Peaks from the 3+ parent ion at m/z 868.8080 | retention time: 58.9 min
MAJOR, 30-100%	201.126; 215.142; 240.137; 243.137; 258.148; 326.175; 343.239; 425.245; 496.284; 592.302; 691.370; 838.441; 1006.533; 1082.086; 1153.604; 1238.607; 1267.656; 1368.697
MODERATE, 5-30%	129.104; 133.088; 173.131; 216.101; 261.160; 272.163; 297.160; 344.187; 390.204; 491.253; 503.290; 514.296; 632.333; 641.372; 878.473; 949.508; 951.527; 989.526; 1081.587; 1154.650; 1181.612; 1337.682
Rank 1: ELTVALGDKVQLVGDDLFVTNTEK - 99%
Elemental formula: C115H190N28O40; Theoretical neutral mass: 2603.3694 Da; Explained intensity: 58%; Bond coverage: 13 of 23; Protein match: Enolase (eno, A0A1D2K5L8); Location: 301-324; Organism: Brochothrix thermosphacta; Precursor neutral mass: 2603.402 Da
Peak labels: 129.104 (y1-18), 173.131 (TV-28 internal), 201.126 (TV internal), 215.142 (a2), 216.101 (TN internal), 243.137 (b2), 258.148 (y2-18), 272.163 (TVA internal), 326.175 (b3-18), 344.187 (b3), 425.245 (b4-18), 491.253 (y4), 496.284 (b5-18), 514.296 (b5), 592.302 (y5), 691.370 (y6), 838.441 (y7), 951.527 (y8), 989.526 (y18^2), 1081.587 (y20^2), 1082.086 (y20^2 13C), 1154.650 (b11), 1238.607 (y11), 1337.682 (y12)

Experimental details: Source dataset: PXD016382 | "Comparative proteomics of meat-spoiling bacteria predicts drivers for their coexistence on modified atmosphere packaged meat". Proteins were cut into peptides with trypsin. Fragmentation: HCD; instrument: Q Exactive HF-X.